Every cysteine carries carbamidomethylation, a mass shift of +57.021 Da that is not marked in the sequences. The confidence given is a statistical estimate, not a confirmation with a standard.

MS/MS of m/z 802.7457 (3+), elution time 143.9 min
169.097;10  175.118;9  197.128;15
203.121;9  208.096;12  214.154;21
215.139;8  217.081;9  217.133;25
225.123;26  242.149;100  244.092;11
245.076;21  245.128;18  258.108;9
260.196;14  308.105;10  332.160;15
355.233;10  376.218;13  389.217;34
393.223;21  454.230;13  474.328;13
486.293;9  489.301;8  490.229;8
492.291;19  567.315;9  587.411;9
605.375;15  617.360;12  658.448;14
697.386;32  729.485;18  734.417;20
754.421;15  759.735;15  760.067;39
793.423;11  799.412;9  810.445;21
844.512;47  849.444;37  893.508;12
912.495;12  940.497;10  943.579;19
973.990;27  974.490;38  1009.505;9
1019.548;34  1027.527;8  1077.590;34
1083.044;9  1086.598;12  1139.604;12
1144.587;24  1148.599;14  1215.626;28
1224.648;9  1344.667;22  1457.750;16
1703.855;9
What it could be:
1) LQFAPFSSALEAGFWHQLTQK 0.99
PTMs: none; Monoisotopic mass: 2405.2168 Da; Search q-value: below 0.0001; Measured neutral mass: 2405.215 Da; Stretches of unproven order: L1-Q2, P5-A9, G13-F14, T19-K21
Ion assignments:
376.218	y3
489.301	y4
617.360	y5
754.421	y6
940.497	y7
1144.587	y9
1215.626	y10
1344.667	y11
1457.750	y12
973.990	y17^2+
1009.505	y18^2+
1083.044	y19^2+
242.149	b2
389.217	b3
799.412	y14-H2O^2+
225.123	b2-NH3
214.154	a2
258.108	internal-EAG
332.160	internal-PFS
490.229	internal-PFSSA
974.490	y17^2+ M+1

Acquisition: The sample under study is from Dicentrarchus labrax. The sample: material: liver; time: 85 days of feeding. Proteins were subjected to digestion with trypsin. The mass spectrometer was Q Exactive.